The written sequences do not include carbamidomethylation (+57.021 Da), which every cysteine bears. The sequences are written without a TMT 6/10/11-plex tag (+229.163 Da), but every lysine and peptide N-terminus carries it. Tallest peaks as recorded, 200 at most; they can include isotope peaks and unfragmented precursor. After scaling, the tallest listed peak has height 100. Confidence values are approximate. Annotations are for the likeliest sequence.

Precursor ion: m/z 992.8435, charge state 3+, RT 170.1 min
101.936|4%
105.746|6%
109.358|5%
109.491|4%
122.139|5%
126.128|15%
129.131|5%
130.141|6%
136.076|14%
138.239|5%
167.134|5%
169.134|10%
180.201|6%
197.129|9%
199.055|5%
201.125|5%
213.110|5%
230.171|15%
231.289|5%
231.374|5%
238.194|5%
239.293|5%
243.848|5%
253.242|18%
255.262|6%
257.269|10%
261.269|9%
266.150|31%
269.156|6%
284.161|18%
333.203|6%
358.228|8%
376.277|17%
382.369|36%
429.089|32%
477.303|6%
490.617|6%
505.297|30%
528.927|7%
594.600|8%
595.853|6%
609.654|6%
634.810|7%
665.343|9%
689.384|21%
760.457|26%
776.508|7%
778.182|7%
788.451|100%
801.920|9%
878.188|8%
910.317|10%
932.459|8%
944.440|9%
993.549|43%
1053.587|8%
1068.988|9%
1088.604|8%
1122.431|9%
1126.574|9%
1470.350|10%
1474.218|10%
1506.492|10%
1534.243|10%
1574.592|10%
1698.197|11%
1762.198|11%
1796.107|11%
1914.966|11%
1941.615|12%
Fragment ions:
ion	m/z
y1 +K	376.277
y3 +CE	665.343
y7	1126.574
b1 +Q	358.228
b2 +F	505.297
b4 +PS	689.384
b5 +V	788.451
y14-H2O 2+	944.440
b8-H2O	1053.587
a2	477.303
a5	760.457
PSV-H2O internal	266.150
PSV internal	284.161
immonium Y	136.076
cleaved tag	230.171
reporter ion	126.128
reporter ion	129.131
reporter ion	130.141
Candidate: QFPSVPVSIVSDSYDIYNACEK [90%]
Calculated mass: 2975.4992 Da; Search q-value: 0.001; Protein match: Nicotinamide phosphoribosyltransferase (A0A3Q2C6D6); Position in protein: 267-288; Species: Cyprinodon variegatus; Residues the ladder does not order: P3-S4, P6-D15, I16-A19, C20-E21

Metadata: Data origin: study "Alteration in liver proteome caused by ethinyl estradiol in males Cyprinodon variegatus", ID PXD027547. The specimen is from Cyprinodon variegatus. Experimental condition: run type: fraction series; material: liver; sex: male; TMT mix: 5 ethinyl estradiol 100 ng/L pools and 5 solvent control (DMSO) pools; time: 7 days exposure. Protease: trypsin. Spectra from LTQ Orbitrap Elite.